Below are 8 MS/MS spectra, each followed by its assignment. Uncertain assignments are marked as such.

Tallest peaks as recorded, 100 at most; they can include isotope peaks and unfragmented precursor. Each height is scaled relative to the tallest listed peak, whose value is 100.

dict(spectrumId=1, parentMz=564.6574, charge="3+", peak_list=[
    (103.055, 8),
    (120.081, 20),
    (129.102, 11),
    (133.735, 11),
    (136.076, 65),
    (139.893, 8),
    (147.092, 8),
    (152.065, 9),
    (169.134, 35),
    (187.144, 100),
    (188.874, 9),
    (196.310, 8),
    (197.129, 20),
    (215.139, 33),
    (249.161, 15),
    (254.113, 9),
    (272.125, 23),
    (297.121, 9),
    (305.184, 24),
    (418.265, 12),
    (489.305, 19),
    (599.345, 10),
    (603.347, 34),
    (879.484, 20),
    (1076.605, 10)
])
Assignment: TLTSTLPVYLNALTGK (90%)
Error: -0.1 ppm | Intensity explained: 66% | Protein match: Protein translocase subunit SecA (secA, P28366) | Order taken from the database: T1-L2, T3-V8, Y9-L10, T14-K16
Matched peaks:
  187.144 a2
  136.076 immonium Y
  603.347 y6
  215.139 b2
  305.184 y3
  879.484 y8
  197.129 b2-H2O
  489.305 y5
  418.265 y4
  129.102 y1-H2O
  599.345 b6-H2O

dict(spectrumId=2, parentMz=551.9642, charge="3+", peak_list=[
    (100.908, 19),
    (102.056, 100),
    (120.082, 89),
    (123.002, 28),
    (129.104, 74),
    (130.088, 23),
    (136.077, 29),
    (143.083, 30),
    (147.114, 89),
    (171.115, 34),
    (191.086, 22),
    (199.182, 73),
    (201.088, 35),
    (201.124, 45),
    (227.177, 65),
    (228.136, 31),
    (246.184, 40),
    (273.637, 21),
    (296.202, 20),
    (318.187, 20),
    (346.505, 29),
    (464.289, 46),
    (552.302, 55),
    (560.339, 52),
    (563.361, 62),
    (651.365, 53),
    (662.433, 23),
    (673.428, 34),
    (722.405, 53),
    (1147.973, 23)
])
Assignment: ILSMSTTEEVVAFVK (90%)
Error: +0.8 ppm | Intensity explained: 60% | Protein match: Phosphoenolpyruvate-protein phosphotransferase (ptsI, P08838) | Order taken from the database: S3-E9, A12-F13
Matched peaks:
  102.056 immonium E
  147.114 y1
  120.082 immonium F
  129.104 y1-H2O
  199.182 a2
  227.177 b2
  563.361 y5
  464.289 y4
  201.124 LS internal
  246.184 y2
  171.115 VA internal
  130.088 y1-NH3
  662.433 y6
  296.202 b3-H2O

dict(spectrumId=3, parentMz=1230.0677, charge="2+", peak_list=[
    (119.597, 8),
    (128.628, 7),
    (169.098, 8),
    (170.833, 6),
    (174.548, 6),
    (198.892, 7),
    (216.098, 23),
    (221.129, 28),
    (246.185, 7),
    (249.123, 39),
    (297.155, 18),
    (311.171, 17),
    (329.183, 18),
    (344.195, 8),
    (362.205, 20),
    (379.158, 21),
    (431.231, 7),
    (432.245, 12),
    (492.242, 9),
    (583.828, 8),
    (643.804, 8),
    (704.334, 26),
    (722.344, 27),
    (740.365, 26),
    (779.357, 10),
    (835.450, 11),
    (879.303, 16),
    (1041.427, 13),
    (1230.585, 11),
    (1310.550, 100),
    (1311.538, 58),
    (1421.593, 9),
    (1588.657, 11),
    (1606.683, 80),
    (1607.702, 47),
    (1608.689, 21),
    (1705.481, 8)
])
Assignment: TFLSQYLPAQPGDMMTMDGEVK (90%)
Error: -0.4 ppm | Intensity explained: 69% | Protein match: tRNA-specific 2-thiouridylase MnmA (mnmA, O35020) | Order taken from the database: T1-F2, S4-Y6, P8-Q10, P11-D13, T16-D18, G19-E20, V21-K22
Matched peaks:
  1310.550 y12
  1606.683 y15
  249.123 b2
  221.129 a2
  722.344 b6-H2O
  740.365 b6
  216.098 SQ internal
  379.158 SQY internal
  362.205 b3
  297.155 PAQ internal
  329.183 LSQ internal
  311.171 LSQ-H2O internal
  1041.427 y9
  432.245 y4
  1588.657 y15-H2O
  835.450 b7-H2O
  779.357 y7
  492.242 LSQY internal
  1421.593 y13-NH3
  344.195 b3-H2O
  169.098 PA internal
  431.231 b4-H2O
  246.185 y2

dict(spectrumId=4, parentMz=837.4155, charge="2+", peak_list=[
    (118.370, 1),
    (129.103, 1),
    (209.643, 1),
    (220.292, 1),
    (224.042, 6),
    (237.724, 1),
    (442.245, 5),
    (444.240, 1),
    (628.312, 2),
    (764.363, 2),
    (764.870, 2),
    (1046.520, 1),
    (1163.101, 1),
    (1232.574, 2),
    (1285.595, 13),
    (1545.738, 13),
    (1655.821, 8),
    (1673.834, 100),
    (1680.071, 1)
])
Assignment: RAVDADRAWEDLEK (90%)
Error: -0.3 ppm | Intensity explained: 79% | Protein match: Small ribosomal subunit protein bS1 homolog (ypfD, P38494) | Order taken from the database: R1-D4, A5-D6, R7-D11, L12-E13
Matched peaks:
  1673.834 p
  1285.595 b11
  442.245 b4
  764.870 b13 2+ M+1
  628.312 b6
  764.363 b13 2+
  1232.574 y10
  1046.520 y8
  129.103 y1-H2O

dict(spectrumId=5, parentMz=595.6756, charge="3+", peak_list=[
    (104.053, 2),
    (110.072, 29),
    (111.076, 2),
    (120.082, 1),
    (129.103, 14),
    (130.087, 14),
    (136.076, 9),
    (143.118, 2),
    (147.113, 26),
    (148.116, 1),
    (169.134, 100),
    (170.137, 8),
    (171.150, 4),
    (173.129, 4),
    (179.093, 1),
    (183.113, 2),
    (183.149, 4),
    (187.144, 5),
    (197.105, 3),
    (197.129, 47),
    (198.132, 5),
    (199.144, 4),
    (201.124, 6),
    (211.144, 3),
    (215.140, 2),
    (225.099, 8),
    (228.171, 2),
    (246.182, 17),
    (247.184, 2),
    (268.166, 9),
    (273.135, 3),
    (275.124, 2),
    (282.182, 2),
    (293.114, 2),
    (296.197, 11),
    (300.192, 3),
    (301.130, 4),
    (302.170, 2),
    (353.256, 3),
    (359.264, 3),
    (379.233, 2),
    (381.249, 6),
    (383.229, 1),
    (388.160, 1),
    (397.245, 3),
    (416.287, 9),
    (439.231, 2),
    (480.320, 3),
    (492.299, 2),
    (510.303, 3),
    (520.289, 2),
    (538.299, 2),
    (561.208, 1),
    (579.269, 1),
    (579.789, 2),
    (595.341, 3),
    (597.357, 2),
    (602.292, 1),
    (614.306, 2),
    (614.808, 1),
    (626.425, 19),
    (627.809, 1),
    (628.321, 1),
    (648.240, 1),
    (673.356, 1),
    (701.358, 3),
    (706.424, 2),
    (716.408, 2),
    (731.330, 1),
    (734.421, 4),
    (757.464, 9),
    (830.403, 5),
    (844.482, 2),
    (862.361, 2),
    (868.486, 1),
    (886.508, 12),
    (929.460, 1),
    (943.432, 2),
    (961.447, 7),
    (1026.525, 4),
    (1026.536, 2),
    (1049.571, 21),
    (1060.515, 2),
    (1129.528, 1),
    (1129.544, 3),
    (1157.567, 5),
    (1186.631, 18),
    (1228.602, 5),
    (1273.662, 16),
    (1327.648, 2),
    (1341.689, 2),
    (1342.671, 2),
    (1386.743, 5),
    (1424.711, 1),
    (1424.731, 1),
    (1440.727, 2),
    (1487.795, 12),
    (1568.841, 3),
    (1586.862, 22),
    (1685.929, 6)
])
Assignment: VVGLC[+71.0371]NVPIGIKM[+15.9949]GVAK (60%)
Matched peaks:
  147.113 y1
  1586.862 y15
  130.087 y1-NH3
  129.103 y1-H2O
  1685.929 y16
  201.124 y2-NH3
  171.150 a2
  199.144 b2
  300.192 y3-NH3
  228.171 a3
  104.053 immonium M
  148.116 y1 M+1

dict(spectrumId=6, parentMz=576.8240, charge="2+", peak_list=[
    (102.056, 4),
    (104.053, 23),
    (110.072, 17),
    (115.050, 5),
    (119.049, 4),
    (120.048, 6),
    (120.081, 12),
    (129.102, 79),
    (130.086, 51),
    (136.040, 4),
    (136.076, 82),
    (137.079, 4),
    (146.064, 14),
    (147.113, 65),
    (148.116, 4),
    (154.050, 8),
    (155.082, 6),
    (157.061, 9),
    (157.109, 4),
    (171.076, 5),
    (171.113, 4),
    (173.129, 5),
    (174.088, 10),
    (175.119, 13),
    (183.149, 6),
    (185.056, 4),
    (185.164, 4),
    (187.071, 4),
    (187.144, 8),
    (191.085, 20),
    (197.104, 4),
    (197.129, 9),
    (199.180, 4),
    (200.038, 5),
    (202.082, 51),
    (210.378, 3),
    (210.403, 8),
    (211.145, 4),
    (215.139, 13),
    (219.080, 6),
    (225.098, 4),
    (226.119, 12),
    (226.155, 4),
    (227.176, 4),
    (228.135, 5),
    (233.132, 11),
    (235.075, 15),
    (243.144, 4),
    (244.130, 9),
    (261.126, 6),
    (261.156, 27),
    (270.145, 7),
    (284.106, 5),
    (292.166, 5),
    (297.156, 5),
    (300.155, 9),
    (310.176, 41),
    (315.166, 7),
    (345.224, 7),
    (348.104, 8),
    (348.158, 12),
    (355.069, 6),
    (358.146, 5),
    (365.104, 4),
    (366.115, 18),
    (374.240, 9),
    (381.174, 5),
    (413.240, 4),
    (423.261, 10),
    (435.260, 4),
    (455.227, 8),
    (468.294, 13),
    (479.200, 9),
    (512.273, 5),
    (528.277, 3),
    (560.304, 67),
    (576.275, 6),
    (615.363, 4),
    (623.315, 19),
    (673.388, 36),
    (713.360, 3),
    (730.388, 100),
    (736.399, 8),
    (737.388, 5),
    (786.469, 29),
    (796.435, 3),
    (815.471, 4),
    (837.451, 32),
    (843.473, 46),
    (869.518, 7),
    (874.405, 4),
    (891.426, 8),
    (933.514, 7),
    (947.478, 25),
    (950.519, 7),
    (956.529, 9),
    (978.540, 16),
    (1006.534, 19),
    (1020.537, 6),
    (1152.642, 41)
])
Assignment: RTPLFDLYK (99%)
Error: -0.4 ppm | Intensity explained: 42% | Protein match: Aminomethyltransferase (gcvT, P54378) | Order taken from the database: R1-L4
Matched peaks:
  730.388 b6
  136.076 immonium Y
  129.102 y1-H2O
  147.113 y1
  130.086 y1-NH3
  843.473 b7
  310.176 y2
  1152.642 p
  1006.534 b8
  978.540 y8-H2O
  468.294 b4
  120.081 immonium F
  423.261 y3
  292.166 y2-H2O
  148.116 y1 M+1
  615.363 b5
  413.240 b7-H2O 2+
  137.079 immonium Y M+1
  713.360 b6-NH3

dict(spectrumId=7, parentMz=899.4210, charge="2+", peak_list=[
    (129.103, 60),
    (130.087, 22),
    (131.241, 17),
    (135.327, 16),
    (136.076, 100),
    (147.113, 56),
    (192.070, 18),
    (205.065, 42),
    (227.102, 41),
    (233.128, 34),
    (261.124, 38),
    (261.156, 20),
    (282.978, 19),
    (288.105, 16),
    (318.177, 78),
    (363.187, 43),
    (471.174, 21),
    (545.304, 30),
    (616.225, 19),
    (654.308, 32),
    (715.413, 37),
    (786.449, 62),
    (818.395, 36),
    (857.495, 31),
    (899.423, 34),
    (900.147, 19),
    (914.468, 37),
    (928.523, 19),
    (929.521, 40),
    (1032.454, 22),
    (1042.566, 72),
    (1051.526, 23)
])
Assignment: YPEEDLHFLYQSEK (90%)
Error: +1.0 ppm | Intensity explained: 45% | Protein match: Uncharacterized metallophosphoesterase-like protein YydB (yydB, Q45600) | Order taken from the database: Y1-P2, E3-L6, F8-L9, Y10-Q11, S12-E13
Matched peaks:
  136.076 immonium Y
  129.103 y1-H2O
  147.113 y1
  363.187 y3
  261.124 b2
  914.468 y7
  899.423 p 2+
  233.128 a2
  654.308 y5
  1051.526 y8
  130.087 y1-NH3
  471.174 PEED internal
  616.225 b5-H2O

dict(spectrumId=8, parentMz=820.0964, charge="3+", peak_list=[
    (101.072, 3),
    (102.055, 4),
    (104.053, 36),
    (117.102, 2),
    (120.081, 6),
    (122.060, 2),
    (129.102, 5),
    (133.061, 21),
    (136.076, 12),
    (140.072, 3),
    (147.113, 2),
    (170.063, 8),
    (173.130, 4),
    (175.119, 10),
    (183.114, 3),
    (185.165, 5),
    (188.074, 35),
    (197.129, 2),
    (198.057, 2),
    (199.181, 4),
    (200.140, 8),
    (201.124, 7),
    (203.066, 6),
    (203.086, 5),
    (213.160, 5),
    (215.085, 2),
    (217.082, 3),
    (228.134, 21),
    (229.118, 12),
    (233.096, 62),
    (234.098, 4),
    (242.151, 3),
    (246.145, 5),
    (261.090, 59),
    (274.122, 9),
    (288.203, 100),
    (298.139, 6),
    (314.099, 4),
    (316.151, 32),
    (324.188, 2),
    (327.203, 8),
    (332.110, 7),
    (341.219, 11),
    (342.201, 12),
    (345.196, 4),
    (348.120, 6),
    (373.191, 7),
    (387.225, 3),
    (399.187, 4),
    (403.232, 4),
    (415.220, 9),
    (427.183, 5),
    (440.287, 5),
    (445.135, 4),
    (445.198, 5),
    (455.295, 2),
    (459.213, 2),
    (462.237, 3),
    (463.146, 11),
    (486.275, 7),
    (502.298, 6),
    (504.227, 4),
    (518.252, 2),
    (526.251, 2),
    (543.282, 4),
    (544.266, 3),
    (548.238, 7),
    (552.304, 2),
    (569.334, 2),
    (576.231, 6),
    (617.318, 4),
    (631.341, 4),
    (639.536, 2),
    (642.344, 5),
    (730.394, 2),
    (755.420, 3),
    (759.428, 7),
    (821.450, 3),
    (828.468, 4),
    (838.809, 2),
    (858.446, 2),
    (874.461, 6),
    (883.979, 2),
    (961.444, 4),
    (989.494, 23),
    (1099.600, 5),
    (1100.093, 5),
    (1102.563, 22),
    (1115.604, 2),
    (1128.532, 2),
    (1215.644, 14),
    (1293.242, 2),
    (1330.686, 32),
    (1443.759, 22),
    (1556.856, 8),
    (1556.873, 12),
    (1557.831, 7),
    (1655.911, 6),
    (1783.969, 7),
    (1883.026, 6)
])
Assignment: MESDLVQVLLDLLDDKEVDLR (99%)
Error: +0.0 ppm | Intensity explained: 73% | Protein match: Phosphoribosylamine--glycine ligase (purD, P12039) | Order taken from the database: M1-E2
Matched peaks:
  288.203 y2
  233.096 a2
  261.090 b2
  104.053 immonium M
  1330.686 y11
  316.151 SDL internal
  989.494 y8
  1102.563 y9
  1443.759 y12
  228.134 VQ internal
  1215.644 y10
  342.201 LLD internal
  229.118 DL internal
  341.219 LVQ internal
  463.146 b4
  175.119 y1
  415.220 SDLV internal
  200.140 VQ-CO internal
  327.203 VQV internal
  1556.856 y13
  332.110 ESD internal
  201.124 DL-CO internal
  548.238 a5
  759.428 y6
  1783.969 y15
  1883.026 y16
  1655.911 y14
  203.066 SD internal
  874.461 y7
  502.298 y4
  576.231 b5
  298.139 SDL-H2O internal
  348.120 b3
  213.160 LV internal
  440.287 LVQV internal
  1100.093 y19 2+ M+1
  1099.600 y19 2+
  185.165 LV-CO internal
  445.135 b4-H2O
  102.055 immonium E
  403.232 y3
  828.468 y14 2+
  234.098 a2 M+1
  543.282 y9-NH3 2+
  314.099 ESD-H2O internal
  631.341 y5
  217.082 ES internal
  101.072 immonium Q
  883.979 y15-NH3 2+

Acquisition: Organism(s): Bacillus subtilis subsp. subtilis str. 168. enzyme=trypsin. Instrument | Q Exactive.